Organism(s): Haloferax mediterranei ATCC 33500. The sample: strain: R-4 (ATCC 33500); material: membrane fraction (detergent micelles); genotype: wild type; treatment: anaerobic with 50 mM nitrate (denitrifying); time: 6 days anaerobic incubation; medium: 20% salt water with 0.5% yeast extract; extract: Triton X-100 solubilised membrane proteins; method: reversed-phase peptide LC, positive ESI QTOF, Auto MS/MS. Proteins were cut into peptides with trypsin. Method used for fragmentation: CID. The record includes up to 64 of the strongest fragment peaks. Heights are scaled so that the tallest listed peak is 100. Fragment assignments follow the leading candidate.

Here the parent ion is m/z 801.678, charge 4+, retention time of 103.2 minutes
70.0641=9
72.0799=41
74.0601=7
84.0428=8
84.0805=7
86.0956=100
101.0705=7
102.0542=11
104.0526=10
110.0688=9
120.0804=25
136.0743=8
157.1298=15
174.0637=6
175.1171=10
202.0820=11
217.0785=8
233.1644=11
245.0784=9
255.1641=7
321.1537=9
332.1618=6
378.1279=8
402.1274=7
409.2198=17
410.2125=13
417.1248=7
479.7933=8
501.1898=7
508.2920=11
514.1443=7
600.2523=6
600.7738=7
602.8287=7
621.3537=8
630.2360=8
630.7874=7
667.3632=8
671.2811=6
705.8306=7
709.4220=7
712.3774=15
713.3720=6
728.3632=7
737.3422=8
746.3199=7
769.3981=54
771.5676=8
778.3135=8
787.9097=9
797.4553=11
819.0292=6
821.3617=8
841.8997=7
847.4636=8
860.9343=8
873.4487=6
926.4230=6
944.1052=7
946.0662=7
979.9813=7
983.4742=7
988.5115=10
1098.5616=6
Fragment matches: 175.1171 y(1) | 409.2198 y(3) | 508.2920 y(4) | 712.3774 y(6) | 769.3981 y(7) | 321.1537 y(2)-NH3 | 233.1644 a(2) | 245.0784 DE internal | 332.1618 FSP internal | 402.1274 NDGD internal | 417.1248 DGDE internal | 70.0641 Imm-P | 72.0799 Imm-V | 74.0601 Imm-T | 86.0956 Imm-L/I | 102.0542 Imm-E | 120.0804 Imm-F | 136.0743 Imm-Y
Possible peptides:
  LFSPLLERPTNPVEVVNDGDELGGFVAYR (0.60)
  other (0.40)